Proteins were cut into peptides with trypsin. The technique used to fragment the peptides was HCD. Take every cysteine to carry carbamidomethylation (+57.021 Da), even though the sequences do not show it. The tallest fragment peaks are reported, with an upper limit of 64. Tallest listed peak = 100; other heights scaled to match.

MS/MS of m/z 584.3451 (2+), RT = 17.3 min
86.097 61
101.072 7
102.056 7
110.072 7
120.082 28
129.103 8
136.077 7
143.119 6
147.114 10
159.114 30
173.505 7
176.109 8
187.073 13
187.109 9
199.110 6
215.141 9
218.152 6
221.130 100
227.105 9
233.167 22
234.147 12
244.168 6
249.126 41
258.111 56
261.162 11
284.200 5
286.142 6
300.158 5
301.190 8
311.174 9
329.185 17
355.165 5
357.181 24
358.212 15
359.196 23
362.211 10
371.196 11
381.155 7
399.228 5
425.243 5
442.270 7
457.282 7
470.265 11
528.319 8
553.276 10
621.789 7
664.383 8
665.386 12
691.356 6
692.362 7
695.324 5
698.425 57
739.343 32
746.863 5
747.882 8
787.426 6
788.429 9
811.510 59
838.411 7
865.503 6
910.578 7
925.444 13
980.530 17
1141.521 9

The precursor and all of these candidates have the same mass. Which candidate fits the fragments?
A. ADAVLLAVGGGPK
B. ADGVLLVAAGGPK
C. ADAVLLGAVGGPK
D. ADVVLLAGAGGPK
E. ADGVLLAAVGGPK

The answer is C, ADAVLLGAVGGPK.

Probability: 99%
Annotated peaks: y(1) at 147.11, y(2) at 244.17, y(3) at 301.19, y(4) at 358.21, y(5) at 457.28, y(6) at 528.32, y(8) at 698.43, y(9) at 811.51, y(10) at 910.58, b(2) at 187.07, b(3) at 258.11, b(4) at 357.18, b(5) at 470.27, y(1)-H2O at 129.10, a(4) at 329.19, a(5) at 442.27, internal AVL at 284.20, internal DAV at 286.14, internal VGGP at 311.17, internal DAVL at 399.23, imm(L/I) at 86.10
Probably co-isolated: TFLFTSESVGEGHPDK, 3+, precursor 584.29. Ions: b(2) at 249.13, y(3) at 359.20, b(3) at 362.21, y(5) at 553.28, y(7) at 739.34, y(8) at 838.41, y(9) at 925.44, y(11) at 1141.52